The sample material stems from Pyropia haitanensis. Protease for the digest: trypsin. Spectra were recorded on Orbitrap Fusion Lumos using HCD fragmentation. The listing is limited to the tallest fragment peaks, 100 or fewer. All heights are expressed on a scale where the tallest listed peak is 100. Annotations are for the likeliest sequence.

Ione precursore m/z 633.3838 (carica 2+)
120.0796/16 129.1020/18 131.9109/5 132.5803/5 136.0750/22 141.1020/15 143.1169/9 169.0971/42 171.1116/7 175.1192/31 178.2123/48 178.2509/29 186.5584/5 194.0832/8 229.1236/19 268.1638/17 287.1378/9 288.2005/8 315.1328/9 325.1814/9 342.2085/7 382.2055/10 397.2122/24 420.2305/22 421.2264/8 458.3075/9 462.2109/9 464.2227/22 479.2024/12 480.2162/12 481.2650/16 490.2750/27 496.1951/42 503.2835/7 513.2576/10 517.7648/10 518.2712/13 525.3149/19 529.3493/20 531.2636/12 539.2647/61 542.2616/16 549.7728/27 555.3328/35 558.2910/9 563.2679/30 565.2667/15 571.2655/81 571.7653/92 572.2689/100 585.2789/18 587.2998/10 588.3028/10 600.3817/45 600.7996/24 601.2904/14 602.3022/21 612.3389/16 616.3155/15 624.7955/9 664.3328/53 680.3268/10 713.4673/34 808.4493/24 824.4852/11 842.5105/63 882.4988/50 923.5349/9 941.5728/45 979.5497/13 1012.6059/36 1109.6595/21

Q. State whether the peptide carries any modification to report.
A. No, nothing to report.

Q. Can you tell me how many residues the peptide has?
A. Its length is 13 residues.

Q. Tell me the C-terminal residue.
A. Arginine, written R.

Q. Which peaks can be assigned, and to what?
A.
842.5105,y8
941.5728,y9
600.3817,y6
1012.6059,y10
555.3328,y11^2
713.4673,y7
175.1192,y1
808.4493,b9
1109.6595,y11
529.3493,y5
129.1020,a2
268.1638,internal-VPA
824.4852,y8-H2O
458.3075,y4
325.1814,b4
288.2005,y2
342.2085,y3-NH3

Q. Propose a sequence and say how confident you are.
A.
* GVPAVELAAVAIR [99%]